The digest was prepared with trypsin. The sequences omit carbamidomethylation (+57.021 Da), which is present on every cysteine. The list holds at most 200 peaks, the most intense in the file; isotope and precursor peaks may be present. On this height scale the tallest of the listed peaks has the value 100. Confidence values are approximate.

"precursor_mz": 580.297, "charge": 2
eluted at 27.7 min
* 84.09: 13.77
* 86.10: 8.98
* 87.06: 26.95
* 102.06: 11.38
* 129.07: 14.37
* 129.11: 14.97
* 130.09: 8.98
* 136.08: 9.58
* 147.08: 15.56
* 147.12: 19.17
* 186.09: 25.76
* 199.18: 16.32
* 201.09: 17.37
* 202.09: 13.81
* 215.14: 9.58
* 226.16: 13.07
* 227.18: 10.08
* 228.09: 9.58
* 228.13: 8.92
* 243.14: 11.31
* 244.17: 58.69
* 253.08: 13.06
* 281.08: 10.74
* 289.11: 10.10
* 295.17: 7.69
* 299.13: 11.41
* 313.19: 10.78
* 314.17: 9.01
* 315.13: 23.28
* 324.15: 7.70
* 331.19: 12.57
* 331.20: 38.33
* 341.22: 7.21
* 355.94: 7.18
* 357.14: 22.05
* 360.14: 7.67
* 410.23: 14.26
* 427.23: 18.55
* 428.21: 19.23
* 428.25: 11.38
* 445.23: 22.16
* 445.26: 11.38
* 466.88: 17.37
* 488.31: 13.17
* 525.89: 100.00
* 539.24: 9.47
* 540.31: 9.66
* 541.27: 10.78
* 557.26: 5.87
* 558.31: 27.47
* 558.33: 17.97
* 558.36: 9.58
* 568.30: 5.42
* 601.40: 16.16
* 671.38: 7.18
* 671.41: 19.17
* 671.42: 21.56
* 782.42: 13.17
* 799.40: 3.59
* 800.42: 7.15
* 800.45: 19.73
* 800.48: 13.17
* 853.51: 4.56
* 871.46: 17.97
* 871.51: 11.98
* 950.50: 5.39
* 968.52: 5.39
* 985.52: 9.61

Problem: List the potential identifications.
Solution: SSNAEILNSPK
Match probability: 99%

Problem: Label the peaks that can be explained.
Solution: 147.08 a2, 226.16 y2-H2O, 244.17 y2, 289.11 b3, 299.13 NSP internal, 313.19 y3-H2O, 314.17 y3-NH3, 331.20 y3, 427.23 y4-H2O, 428.21 y4-NH3, 428.25 ILNS internal, 445.23 y4, 540.31 y5-H2O, 558.33 y5, 671.41 y6, 782.42 y7-H2O, 800.45 y7, 968.52 y9-NH3, 985.52 y9

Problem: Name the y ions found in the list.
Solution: y2, y3, y4, y5, y6, y7 and y9.

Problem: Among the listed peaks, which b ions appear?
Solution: b3.

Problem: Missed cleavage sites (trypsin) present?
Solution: Zero missed sites.

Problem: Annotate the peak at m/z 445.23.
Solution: Ion y4 is the peak at m/z 445.23: the last 4 residues (NSPK), charge 1+.